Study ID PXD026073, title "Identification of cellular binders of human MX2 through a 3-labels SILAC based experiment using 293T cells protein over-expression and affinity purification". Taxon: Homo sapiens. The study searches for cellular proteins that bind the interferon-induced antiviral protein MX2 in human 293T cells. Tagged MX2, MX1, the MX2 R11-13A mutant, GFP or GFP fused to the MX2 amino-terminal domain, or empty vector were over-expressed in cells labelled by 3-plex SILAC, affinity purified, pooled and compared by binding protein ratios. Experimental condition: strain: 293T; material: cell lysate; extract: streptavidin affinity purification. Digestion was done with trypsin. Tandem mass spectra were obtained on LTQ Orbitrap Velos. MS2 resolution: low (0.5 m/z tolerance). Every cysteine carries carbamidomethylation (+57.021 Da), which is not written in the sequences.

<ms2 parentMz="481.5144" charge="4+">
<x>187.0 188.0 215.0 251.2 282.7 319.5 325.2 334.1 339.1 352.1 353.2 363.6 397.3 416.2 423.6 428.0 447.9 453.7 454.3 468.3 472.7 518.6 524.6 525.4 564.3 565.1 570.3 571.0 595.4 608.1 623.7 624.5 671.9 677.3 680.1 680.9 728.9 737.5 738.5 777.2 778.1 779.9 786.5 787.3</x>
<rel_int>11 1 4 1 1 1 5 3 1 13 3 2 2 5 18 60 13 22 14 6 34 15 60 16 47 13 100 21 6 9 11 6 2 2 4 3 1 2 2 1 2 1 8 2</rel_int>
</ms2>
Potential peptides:
1. TLHPDLGTDK(+4)DK(+4)EQWK(+4), 0.99
Modified residues: a SILAC label on K10, a SILAC label on K12 and a SILAC label on K16
Theoretical neutral mass: 1922.0287 Da
Precursor mass error: -0.1 ppm
Share of listed intensity explained: 53%
Bond coverage: 6 of 15
Protein: L-lactate dehydrogenase A chain (LDHA, P00338)
Residues: 213-228
Species: Homo sapiens
Order taken from the database: P4-D5, T8-K16
Fragment ions: 595.4 is y9++; 397.3 is y9+++; 623.7 is y10++; 454.3 is y11+++; 786.5 is y13++; 524.6 is y13+++; 570.3 is y14+++; 608.1 is y15+++; 215.0 is b2; 352.1 is b3; 564.3 is b5; 334.1 is b3-H2O; 187.0 is a2; 353.2 is b3 isotope